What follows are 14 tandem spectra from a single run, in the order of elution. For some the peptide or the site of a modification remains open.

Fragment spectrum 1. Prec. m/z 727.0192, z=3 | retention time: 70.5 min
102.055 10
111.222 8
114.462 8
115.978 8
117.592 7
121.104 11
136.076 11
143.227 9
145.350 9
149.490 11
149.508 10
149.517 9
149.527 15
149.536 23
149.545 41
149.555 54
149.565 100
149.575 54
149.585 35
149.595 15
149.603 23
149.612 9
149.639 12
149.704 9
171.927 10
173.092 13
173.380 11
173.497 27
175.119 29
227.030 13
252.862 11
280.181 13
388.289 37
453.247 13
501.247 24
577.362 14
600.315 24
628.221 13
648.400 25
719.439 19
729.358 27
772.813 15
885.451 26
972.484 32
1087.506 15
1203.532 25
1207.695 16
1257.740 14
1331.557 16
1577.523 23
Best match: K[+304.2071]SGAAEEDDSGVEVYYR (98%)
Explained peaks:
175.119 → y1
501.247 → y3
600.315 → y4
729.358 → y5
885.451 → y7
972.484 → y8
1087.506 → y9
577.362 → b3
648.400 → b4
719.439 → b5
280.181 → b3-H2O++
102.055 → E immonium
136.076 → Y immonium

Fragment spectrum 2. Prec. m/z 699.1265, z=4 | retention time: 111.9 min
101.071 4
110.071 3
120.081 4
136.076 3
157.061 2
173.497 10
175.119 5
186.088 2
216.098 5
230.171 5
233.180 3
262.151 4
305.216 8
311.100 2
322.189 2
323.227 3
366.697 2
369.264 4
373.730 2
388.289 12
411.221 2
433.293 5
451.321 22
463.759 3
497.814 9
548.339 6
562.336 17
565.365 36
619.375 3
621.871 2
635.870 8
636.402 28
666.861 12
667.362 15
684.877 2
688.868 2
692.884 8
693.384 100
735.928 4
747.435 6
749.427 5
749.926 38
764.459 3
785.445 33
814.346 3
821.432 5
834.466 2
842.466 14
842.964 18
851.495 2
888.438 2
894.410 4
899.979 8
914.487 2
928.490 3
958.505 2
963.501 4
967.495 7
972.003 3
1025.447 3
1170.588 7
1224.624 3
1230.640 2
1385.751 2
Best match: [+304.2071]-K[+304.2071]QEEFDIANN[+0.9840]GSSQANK[+304.2071] (85%) or [+304.2071]-K[+304.2071]QEEFDIAN[+0.9840]NGSSQANK[+304.2071] (10%)
The fragments leave the site open.
Explained peaks (top candidate):
451.321 → y1
565.365 → y2
636.402 → y3
764.459 → y4
851.495 → y5
1224.624 → y9
369.264 → b1++
433.293 → b2++
497.814 → b3++
562.336 → b4++
635.870 → b5++
1385.751 → b6
693.384 → b6++
749.926 → b7++
785.445 → b8++
842.466 → b9++
899.979 → b10++
928.490 → b11++
972.003 → b12++
548.339 → y2-NH3
619.375 → y3-NH3
747.435 → y4-NH3
834.466 → y5-NH3
684.877 → b6-NH3++
963.501 → b12-NH3++
186.088 → int(AN)
216.098 → int(SQ)
101.071 → Q immonium
120.081 → F immonium
305.216 → whole tag
842.964 → b9++ M+1

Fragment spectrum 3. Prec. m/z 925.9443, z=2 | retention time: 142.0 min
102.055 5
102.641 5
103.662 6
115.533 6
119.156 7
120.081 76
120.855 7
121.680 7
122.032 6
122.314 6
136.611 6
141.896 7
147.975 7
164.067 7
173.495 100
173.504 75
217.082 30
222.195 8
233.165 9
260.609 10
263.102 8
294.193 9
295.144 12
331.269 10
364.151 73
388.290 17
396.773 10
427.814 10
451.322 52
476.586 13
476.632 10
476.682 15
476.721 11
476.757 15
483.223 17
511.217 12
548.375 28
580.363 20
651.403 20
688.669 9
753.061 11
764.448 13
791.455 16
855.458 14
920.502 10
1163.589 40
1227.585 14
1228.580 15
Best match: TDFFIGGEEGM[+15.9949]AEK[+304.2071] (99%)
Explained peaks:
451.322 → y1
580.363 → y2
651.403 → y3
855.458 → y5
1227.585 → y9
217.082 → b2
364.151 → b3
511.217 → b4
791.455 → y5-CH4SO
920.502 → y6-CH4SO
1163.589 → y9-CH4SO
483.223 → a4
102.055 → E immonium
120.081 → F immonium
1228.580 → y9 M+1

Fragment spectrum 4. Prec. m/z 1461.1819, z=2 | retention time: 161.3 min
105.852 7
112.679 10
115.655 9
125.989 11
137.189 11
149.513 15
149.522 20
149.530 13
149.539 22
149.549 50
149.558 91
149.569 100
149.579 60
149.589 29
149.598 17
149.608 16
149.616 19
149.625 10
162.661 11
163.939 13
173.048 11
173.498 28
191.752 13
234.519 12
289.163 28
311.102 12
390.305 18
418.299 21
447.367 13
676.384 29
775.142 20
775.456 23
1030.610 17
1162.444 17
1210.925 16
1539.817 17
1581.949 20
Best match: [+304.2071]-LEEVTAGTQLGPEEPC[+57.0215]EQEDDNR as its M+1 isotope (60%) or something else (40%)
Explained peaks:
289.163 → y2
1162.444 → y9
418.299 → b1
676.384 → b3
775.456 → b4
390.305 → a1

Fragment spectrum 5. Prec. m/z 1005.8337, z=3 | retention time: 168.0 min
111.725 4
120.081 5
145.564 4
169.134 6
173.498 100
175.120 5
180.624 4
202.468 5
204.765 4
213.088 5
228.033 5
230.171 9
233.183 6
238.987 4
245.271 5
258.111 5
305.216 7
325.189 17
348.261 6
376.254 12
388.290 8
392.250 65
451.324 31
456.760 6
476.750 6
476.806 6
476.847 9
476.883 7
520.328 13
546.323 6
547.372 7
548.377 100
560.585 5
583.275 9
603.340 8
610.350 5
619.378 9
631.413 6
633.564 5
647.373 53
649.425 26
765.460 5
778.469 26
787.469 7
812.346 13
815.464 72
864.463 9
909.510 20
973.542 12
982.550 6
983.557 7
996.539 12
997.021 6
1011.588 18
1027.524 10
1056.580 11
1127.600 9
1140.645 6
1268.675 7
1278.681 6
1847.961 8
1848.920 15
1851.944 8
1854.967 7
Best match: [+304.2071]-SPGTPAPVQEENDC[+57.0215]TAFMETPK[+304.2071] as its M+1 isotope (95%)
Explained peaks:
451.324 → y1
548.377 → y2
649.425 → y3
778.469 → y4
909.510 → y5
1056.580 → y6
392.250 → b1
546.323 → b3
647.373 → b4
815.464 → b6
1011.588 → b8
631.413 → y3-H2O
619.378 → a4
787.469 → a6
258.111 → int(QE)
325.189 → int(PVQ)
583.275 → int(PVQEE)
120.081 → F immonium
305.216 → whole tag

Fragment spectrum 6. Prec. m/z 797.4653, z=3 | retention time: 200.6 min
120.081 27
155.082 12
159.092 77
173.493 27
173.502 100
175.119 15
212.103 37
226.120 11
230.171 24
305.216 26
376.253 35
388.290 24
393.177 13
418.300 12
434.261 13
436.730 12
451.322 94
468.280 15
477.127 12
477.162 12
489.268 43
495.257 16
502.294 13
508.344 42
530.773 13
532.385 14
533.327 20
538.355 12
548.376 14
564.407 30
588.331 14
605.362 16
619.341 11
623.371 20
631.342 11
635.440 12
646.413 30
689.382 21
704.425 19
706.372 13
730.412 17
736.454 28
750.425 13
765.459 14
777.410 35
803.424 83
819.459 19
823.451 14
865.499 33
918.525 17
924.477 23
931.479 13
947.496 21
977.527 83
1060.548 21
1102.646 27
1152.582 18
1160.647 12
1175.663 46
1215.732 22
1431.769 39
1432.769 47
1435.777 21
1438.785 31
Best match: VK[+304.2071]GDVDLALPNVEGDLK[+304.2071] (99%)
Explained peaks:
451.322 → y1
564.407 → y2
736.454 → y4
865.499 → y5
1175.663 → y8
588.331 → y8++
532.385 → b2
704.425 → b4
918.525 → b6
1102.646 → b8
1215.732 → b9
819.459 → b13-NH3++
605.362 → int(K[+304.2071]GD)
305.216 → whole tag

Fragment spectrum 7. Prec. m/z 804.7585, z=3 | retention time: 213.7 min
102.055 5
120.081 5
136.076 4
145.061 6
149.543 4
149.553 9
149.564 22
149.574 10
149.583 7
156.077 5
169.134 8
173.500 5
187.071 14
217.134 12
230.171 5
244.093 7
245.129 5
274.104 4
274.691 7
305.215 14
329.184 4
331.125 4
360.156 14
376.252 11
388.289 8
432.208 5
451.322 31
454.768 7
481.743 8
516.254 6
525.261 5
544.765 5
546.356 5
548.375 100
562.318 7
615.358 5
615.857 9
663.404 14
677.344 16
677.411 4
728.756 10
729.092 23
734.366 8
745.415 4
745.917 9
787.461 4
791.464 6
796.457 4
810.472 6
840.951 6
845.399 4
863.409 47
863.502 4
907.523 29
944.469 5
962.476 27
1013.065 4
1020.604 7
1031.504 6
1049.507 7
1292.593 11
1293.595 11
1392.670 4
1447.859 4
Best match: [+304.2071]-AGEDGEVSGEGVLPFDPK[+304.2071] as its M+1 isotope (99%)
Explained peaks:
451.322 → y1
548.375 → y2
274.691 → y2++
663.404 → y3
810.472 → y4
907.523 → y5
1020.604 → y6
376.252 → b1
562.318 → b3
677.344 → b4
734.366 → b5
863.409 → b6
962.476 → b7
1049.507 → b8
1292.593 → b11
845.399 → b6-H2O
944.469 → b7-H2O
1031.504 → b8-H2O
145.061 → int(SG)
187.071 → int(GE)
217.134 → int(PF-CO)
244.093 → int(GEG)
245.129 → int(PF)
274.104 → int(SGE)
331.125 → int(SGEG)
360.156 → int(PFD)
102.055 → E immonium
120.081 → F immonium
305.215 → whole tag
1293.595 → b11 M+1

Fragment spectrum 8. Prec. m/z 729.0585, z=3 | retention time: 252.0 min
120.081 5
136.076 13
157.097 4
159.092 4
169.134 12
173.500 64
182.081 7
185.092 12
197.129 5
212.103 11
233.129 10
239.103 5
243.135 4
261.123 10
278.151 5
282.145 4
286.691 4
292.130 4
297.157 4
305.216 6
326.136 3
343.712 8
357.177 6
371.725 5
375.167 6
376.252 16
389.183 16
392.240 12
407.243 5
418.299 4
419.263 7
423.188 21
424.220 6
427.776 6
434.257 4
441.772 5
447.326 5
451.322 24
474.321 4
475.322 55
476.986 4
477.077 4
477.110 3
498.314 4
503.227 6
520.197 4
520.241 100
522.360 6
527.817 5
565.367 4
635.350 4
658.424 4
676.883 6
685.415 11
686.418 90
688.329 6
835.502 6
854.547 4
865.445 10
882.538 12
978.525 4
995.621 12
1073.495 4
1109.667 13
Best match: [+304.2071]-AVPNPVINPYQPAPPSGY (99%)
Explained peaks:
182.081 → y1
239.103 → y2
326.136 → y3
423.188 → y4
520.241 → y5
688.329 → y7
376.252 → b1
475.322 → b2
686.418 → b4
882.538 → b6
995.621 → b7
1109.667 → b8
447.326 → a2
658.424 → a4
854.547 → a6
157.097 → int(PS-CO)
169.134 → int(VP-CO)
185.092 → int(PS)
197.129 → int(VP)
212.103 → int(PN)
233.129 → int(PY-CO)
261.123 → int(PY)
282.145 → int(PPS)
292.130 → int(YQ)
297.157 → int(QPA)
375.167 → int(NPY)
389.183 → int(PYQ)
503.227 → int(NPYQ)
635.350 → int(PNPVIN)
136.076 → Y immonium
305.216 → whole tag

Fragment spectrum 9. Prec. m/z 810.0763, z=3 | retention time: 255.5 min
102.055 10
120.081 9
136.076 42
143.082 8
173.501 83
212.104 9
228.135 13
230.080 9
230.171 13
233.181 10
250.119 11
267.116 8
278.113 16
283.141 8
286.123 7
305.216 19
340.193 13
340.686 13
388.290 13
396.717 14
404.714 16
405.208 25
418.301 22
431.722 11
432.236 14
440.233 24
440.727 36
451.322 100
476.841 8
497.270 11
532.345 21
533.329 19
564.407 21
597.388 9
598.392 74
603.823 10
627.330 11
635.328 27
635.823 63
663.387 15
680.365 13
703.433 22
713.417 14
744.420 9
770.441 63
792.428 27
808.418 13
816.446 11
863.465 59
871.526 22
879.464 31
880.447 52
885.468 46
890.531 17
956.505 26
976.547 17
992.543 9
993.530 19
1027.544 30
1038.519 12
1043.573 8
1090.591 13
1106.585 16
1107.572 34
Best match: [+304.2071]-LN[+0.9840]M[+15.9949]EAINYMAADGDFK[+304.2071] (95%)
Explained peaks:
451.322 → y1
598.392 → y2
713.417 → y3
770.441 → y4
885.468 → y5
956.505 → y6
1027.544 → y7
418.301 → b1
533.329 → b2
680.365 → b3
880.447 → b5
993.530 → b6
1107.572 → b7
816.446 → b5-CH4SO
1043.573 → b7-CH4SO
102.055 → E immonium
120.081 → F immonium
136.076 → Y immonium
305.216 → whole tag

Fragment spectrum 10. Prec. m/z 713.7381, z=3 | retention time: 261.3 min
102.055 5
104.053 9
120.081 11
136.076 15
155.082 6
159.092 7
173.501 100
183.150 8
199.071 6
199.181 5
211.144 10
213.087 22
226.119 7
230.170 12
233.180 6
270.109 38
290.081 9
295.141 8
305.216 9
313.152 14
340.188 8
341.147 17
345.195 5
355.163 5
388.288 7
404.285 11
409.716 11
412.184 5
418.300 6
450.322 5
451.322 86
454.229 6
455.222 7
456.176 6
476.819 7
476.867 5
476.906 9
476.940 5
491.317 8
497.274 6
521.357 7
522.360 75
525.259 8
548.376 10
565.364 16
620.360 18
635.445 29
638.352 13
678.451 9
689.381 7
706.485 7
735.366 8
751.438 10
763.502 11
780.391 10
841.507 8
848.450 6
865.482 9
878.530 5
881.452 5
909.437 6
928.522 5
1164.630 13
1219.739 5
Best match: LLGPDAAINLADPDGALAK[+304.2071] (99%)
Explained peaks:
451.322 → y1
522.360 → y2
635.445 → y3
706.485 → y4
763.502 → y5
878.530 → y6
638.352 → b7
751.438 → b8
865.482 → b9
1164.630 → b12
848.450 → b9-NH3
199.181 → a2
270.109 → int(GPD)
341.147 → int(GPDA)
355.163 → int(PDAA)
454.229 → int(PDGAL)
305.216 → whole tag

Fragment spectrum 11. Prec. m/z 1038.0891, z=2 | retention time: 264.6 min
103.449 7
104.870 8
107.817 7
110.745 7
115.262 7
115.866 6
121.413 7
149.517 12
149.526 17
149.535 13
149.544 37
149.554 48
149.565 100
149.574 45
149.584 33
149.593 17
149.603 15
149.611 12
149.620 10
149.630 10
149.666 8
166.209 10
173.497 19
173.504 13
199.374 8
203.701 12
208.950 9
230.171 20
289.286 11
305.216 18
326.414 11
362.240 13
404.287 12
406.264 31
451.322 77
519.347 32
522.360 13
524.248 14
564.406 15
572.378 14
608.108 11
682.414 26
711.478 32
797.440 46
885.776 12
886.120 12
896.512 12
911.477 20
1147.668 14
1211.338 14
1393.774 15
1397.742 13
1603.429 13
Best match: [+304.2071]-TLYN[+0.9840]NQPIDFLK[+304.2071] (98%)
Explained peaks:
451.322 → y1
564.406 → y2
711.478 → y3
1393.774 → y9
406.264 → b1
519.347 → b2
682.414 → b3
797.440 → b4
911.477 → b5
1147.668 → y7-NH3
305.216 → whole tag

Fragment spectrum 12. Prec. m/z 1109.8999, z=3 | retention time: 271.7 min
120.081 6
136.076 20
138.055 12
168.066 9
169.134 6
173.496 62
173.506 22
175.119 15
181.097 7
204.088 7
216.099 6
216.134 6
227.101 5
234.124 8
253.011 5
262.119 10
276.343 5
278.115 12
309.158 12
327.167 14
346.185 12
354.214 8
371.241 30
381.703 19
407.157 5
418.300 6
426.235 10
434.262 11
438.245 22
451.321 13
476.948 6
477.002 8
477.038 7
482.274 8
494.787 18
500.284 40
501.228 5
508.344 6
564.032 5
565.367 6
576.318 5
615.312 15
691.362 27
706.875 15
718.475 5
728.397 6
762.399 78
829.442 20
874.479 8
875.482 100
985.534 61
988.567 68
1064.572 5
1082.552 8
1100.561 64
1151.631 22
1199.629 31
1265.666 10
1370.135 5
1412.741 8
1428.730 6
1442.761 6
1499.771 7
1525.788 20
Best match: [+304.2071]-EQEAILYNFSSTNPTQVN[+0.9840]GVTIDEPVR as its M+1 isotope (90%)
Explained peaks:
175.119 → y1
371.241 → y3
500.284 → y4
615.312 → y5
728.397 → y6
829.442 → y7
985.534 → y9
1100.561 → y10
1199.629 → y11
1428.730 → y13
1525.788 → y14
434.262 → b1
691.362 → b3
762.399 → b4
875.482 → b5
988.567 → b6
1151.631 → b7
1265.666 → b8
1412.741 → b9
1499.771 → b10
354.214 → y3-NH3
482.274 → y4-H2O
1082.552 → y10-H2O
216.099 → int(TN)
227.101 → int(EP)
234.124 → int(NF-CO)
262.119 → int(NF)
278.115 → int(YN)
309.158 → int(PTQ-H2O)
327.167 → int(PTQ)
426.235 → int(PTQV)
120.081 → F immonium
136.076 → Y immonium

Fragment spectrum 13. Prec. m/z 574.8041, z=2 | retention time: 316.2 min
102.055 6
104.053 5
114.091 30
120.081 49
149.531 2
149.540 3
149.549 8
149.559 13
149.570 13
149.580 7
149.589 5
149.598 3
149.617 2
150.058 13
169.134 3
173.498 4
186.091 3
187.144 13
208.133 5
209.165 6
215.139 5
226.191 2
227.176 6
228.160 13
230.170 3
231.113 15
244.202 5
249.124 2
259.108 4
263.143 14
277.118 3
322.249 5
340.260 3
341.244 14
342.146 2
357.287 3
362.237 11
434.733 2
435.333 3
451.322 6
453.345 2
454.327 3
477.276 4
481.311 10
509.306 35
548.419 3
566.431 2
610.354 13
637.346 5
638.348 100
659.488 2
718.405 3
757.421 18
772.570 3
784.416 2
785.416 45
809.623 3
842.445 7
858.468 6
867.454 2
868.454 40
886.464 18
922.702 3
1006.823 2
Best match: [+304.2071]-GFEFTLM (98%)
Explained peaks:
150.058 → y1
263.143 → y2
362.237 → b1
509.306 → b2
638.348 → b3
785.416 → b4
886.464 → b5
868.454 → b5-H2O
481.311 → a2
610.354 → a3
757.421 → a4
858.468 → a5
187.144 → int(TL-CO)
215.139 → int(TL)
231.113 → int(FT-H2O)
249.124 → int(FT)
259.108 → int(FE-H2O)
277.118 → int(FE)
102.055 → E immonium
104.053 → M immonium
120.081 → F immonium

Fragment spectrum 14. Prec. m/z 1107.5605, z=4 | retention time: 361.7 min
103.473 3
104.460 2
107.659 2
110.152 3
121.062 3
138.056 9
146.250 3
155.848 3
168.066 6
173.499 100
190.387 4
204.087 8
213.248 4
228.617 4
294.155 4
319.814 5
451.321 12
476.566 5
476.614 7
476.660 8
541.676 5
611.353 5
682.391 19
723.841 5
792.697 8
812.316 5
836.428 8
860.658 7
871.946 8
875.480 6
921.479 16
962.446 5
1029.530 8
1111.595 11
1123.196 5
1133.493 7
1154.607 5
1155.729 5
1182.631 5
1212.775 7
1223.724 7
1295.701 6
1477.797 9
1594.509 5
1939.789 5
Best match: [+304.2071]-DAEALAAAQQHFNAVSAGLSSNEDGAEATLAGQMIAC[+57.0215]K[+304.2071] as its M+1 isotope (85%) or [+304.2071]-DAEALAAAQQHFNAVSAGLSSN[+0.9840]EDGAEATLAGQMIAC[+57.0215]K[+304.2071] (5%)
The 1 Da shift has two readings: isotope or deamidation.
Explained peaks (top candidate):
451.321 → y1
611.353 → y2
682.391 → y3
1111.595 → y7
1182.631 → y8
875.480 → b6
836.428 → b13++
871.946 → b14++
921.479 → b15++

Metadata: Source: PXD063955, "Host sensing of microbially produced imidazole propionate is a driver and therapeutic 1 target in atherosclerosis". Source species: Mus musculus. Digestion was done with trypsin. Run on Orbitrap Fusion, fragmented with HCD.